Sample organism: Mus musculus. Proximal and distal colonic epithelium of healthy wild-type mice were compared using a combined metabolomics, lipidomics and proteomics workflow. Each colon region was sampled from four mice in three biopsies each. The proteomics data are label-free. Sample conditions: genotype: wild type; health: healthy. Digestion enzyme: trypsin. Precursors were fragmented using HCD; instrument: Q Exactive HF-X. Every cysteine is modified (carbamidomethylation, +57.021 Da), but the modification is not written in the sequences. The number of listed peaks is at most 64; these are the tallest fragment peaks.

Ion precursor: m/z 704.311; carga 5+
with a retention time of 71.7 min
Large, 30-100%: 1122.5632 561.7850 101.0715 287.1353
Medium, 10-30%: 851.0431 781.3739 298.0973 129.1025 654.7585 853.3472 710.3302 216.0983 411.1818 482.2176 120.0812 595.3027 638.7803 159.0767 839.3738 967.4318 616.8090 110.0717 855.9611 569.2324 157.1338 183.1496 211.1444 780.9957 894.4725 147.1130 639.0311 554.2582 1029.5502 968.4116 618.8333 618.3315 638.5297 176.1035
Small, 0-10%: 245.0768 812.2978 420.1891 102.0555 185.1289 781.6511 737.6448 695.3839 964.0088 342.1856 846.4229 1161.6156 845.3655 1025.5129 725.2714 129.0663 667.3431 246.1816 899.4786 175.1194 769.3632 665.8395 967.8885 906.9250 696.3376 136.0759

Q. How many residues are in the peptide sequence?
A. 29 residues.

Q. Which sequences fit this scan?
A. CHLAIDEQPLMFKNDPYHPDHFSCSNCGK (confidence 99%)

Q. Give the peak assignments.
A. [(101.0715, "imm Q"), (851.0431, "y21+++"), (298.0973, "b2+"), (129.1025, "y1-H2O+"), (654.7585, "y11++"), (853.3472, "y14++"), (710.3302, "b6+"), (411.1818, "b3+"), (482.2176, "b4+"), (120.0812, "imm F"), (595.3027, "b5+"), (839.3738, "b7+"), (967.4318, "b8+"), (110.0717, "imm H"), (569.2324, "y14+++"), (780.9957, "y19+++"), (147.1130, "y1+"), (812.2978, "y7+"), (420.1891, "b7++"), (102.0555, "imm E"), (342.1856, "internal PLM"), (725.2714, "y6+"), (967.8885, "y16++"), (906.9250, "b15++"), (136.0759, "imm Y")]
Another precursor seems to contribute: TGQPMINLYTDR/2 at m/z 704.85, with b2+ 159.0767, y1+ 175.1194, b3+ 287.1353, y4+ 554.2582, y5+ 667.3431, y7+ 894.4725, y8+ 1025.5129, y9+ 1122.5632